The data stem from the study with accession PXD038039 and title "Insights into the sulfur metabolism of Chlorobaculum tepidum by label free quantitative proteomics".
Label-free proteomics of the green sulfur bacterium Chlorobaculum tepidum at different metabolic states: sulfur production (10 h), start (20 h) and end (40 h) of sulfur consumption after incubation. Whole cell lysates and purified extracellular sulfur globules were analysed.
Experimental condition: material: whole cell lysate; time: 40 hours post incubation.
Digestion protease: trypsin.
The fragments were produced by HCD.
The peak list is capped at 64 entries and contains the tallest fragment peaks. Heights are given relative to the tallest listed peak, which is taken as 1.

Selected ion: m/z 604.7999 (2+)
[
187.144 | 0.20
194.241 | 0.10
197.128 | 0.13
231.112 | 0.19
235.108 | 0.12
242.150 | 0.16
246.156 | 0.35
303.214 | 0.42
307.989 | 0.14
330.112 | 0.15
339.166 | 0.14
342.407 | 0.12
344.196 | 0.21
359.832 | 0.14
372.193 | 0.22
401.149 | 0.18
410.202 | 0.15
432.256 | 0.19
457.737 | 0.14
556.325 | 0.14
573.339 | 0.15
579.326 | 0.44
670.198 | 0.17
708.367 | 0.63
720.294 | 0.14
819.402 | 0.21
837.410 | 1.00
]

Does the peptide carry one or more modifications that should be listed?
Yes, it bears cyclisation to pyroglutamate on the N-terminus.

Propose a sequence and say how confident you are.
1. (pyro)-QFIEEFEKR, probability 99%

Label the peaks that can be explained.
837.410: y6, 708.367: y5, 579.326: y4, 303.214: y2, 372.193: b3, 344.196: a3, 819.402: y6-H2O, 231.112: a2, 432.256: y3, 410.202: y6-H2O(2+)

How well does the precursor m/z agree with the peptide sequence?
The error is -1.7 ppm relative to the theoretical m/z of 604.8009.